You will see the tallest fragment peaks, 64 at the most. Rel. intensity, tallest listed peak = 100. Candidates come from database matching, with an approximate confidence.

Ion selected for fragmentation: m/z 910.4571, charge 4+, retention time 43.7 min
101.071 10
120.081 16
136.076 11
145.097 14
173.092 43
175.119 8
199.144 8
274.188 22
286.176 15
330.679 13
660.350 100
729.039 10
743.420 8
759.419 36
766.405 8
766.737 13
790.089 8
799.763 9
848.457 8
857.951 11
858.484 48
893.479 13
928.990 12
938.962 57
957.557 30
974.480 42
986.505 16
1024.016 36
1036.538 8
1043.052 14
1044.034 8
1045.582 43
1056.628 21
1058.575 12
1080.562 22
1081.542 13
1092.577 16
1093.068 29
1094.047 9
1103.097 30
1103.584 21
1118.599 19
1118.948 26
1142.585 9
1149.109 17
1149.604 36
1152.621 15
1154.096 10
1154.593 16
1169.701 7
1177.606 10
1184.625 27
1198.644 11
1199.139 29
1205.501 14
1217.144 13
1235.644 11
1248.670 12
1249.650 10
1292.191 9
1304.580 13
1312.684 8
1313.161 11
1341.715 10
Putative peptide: ATQYQFLYGPYFLVAPVYQETRADKEGNDVR
ID confidence: 90%
Monoisotopic mass: 3637.7841 Da
Mass error: +4.2 ppm
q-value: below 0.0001
Organism: Akkermansia muciniphila
Order not shown by the fragments: A1-T2, Q3-Y11, P16-D29
Peaks accounted for:
101.071 10 immonium Q
120.081 16 immonium F
136.076 11 immonium Y
145.097 14 a2
173.092 43 b2
175.119 8 y1
199.144 8 unassigned
274.188 22 y2
286.176 15 unassigned
330.679 13 unassigned
660.350 100 unassigned
729.039 10 unassigned
743.420 8 unassigned
759.419 36 unassigned
766.405 8 unassigned
766.737 13 unassigned
790.089 8 unassigned
799.763 9 unassigned
848.457 8 unassigned
857.951 11 unassigned
858.484 48 unassigned
893.479 13 unassigned
928.990 12 unassigned
938.962 57 y16++
957.557 30 unassigned
974.480 42 y17++
986.505 16 unassigned
1024.016 36 y18++
1036.538 8 unassigned
1043.052 14 unassigned
1044.034 8 unassigned
1045.582 43 unassigned
1056.628 21 unassigned
1058.575 12 unassigned
1080.562 22 y19++
1081.542 13 unassigned
1092.577 16 unassigned
1093.068 29 unassigned
1094.047 9 unassigned
1103.097 30 unassigned
1103.584 21 unassigned
1118.599 19 unassigned
1118.948 26 unassigned
1142.585 9 unassigned
1149.109 17 unassigned
1149.604 36 unassigned
1152.621 15 unassigned
1154.096 10 y20++
1154.593 16 y20++ isotope
1169.701 7 unassigned
1177.606 10 unassigned
1184.625 27 unassigned
1198.644 11 unassigned
1199.139 29 unassigned
1205.501 14 unassigned
1217.144 13 unassigned
1235.644 11 unassigned
1248.670 12 unassigned
1249.650 10 unassigned
1292.191 9 unassigned
1304.580 13 unassigned
1312.684 8 unassigned
1313.161 11 unassigned
1341.715 10 unassigned

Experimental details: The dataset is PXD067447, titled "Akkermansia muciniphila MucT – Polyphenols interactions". Sampled organism(s): Akkermansia muciniphila ATCC BAA-835. Conditions of this sample: strain: MucT (ATCC BAA-835); material: cells; medium: basal medium; treatment: vehicle control; time: 12 h. Digestion of the proteins employed trypsin. MS/MS on Orbitrap Exploris 480, fragmentation by HCD.